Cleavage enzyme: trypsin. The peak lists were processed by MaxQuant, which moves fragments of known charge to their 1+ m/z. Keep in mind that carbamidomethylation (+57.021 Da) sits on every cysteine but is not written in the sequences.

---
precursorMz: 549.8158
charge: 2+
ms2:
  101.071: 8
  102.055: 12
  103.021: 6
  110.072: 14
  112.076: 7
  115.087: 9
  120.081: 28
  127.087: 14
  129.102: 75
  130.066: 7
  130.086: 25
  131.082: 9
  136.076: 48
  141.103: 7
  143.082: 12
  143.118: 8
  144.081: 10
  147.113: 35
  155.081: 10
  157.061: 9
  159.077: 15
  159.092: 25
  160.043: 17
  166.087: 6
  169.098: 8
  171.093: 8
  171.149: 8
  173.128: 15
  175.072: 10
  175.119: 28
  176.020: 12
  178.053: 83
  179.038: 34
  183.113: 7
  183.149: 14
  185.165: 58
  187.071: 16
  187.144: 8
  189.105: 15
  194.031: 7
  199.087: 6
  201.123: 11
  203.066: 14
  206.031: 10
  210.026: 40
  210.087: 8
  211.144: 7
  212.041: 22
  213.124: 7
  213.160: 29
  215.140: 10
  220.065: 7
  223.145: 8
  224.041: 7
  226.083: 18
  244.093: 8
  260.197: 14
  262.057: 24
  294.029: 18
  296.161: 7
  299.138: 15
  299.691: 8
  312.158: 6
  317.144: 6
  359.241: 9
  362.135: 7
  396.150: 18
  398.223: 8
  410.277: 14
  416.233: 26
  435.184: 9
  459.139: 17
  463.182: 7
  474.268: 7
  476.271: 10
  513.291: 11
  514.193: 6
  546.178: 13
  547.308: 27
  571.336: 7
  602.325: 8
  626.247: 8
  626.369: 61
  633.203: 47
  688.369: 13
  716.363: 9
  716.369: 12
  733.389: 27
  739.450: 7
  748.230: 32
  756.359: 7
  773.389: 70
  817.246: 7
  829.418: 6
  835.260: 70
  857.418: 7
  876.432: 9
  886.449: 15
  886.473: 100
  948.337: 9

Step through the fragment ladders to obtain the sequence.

The uncharged mass of the precursor at m/z 549.8158 (2+) is 1097.617 Da.

Series: y; read from: C-terminus; start: water plus a proton (19.018):
y1 175.119: +156.101 = R
y3 359.241: +184.122 = a gap consistent with A + L/I
y4 474.268: +115.027 = D
y5 602.325: +128.057 = Q
y6 716.369: +114.044 = N
y7 773.389: +57.020 = G
y8 886.473: +113.084 = L/I
Whole peptide (MH+) minus the last y ion: 212.15 = a gap consistent with L/I + V

Sequence with mass gaps: [gap 212.15]LGNQD[gap 184.122]R. Read L as L or I.

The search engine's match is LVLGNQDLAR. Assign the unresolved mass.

212.15 Da is LV, whose residues add up to 212.152.
184.122 Da is LA, whose residues add up to 184.121.
Peptide mass: 1097.619 Da (calculated).

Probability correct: 99%
Fragment annotation: 101.071 -> immonium Q, 175.119 -> y1, 185.165 -> a2, 213.160 -> b2, 359.241 -> y3, 474.268 -> y4, 602.325 -> y5, 716.369 -> y6, 756.359 -> y7-NH3, 773.389 -> y7, 886.473 -> y8